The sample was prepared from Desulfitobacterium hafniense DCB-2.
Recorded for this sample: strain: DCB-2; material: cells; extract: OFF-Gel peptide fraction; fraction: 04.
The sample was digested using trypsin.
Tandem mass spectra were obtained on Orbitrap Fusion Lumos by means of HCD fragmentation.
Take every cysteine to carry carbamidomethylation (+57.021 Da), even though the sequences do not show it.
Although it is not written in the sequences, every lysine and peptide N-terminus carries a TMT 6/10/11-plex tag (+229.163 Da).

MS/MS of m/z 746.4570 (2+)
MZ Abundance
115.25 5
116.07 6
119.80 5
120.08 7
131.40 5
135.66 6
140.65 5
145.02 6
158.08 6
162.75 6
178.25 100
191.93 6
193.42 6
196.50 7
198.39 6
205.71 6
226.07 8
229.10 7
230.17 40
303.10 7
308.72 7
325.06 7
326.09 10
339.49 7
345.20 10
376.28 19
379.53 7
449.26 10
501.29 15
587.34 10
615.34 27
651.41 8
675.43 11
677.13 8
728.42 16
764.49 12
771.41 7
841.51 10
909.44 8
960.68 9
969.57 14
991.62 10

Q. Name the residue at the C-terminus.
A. Lysine, i.e. K.

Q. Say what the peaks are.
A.
* 376.28 = y1
* 651.41 = y3
* 764.49 = y4
* 991.62 = y6
* 345.20 = b1
* 501.29 = b3
* 615.34 = b4
* 728.42 = b5
* 841.51 = b6
* 969.57 = b7
* 587.34 = a4
* 120.08 = F immonium
* 230.17 = cleaved tag

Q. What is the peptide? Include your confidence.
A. DGVNLLQFK (secure, 99%)

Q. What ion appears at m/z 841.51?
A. What appears at m/z 841.51 is b6, namely the first 6 residues (DGVNLL), charge 1+.